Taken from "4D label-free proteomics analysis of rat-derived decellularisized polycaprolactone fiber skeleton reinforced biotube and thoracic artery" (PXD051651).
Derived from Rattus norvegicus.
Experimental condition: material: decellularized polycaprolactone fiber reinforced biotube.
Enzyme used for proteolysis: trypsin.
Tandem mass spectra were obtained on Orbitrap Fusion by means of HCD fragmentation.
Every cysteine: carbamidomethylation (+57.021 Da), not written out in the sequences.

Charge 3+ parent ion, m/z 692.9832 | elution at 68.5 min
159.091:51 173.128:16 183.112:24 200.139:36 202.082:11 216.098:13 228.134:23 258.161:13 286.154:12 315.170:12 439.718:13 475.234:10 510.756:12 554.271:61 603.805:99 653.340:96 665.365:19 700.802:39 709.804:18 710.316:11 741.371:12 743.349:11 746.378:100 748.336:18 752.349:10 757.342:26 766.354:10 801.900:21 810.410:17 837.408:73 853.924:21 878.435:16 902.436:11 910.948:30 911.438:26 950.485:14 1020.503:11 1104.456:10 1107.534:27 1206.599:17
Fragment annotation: y5 (665.37), y7 (837.41), y8 (950.49)
Hits:
- MSQYLENM(ox)NIGDTIEFR (confidence 45%)
- M(ox)SQYLENMNIGDTIEFR (confidence 15%)
The site of the modification is ambiguous.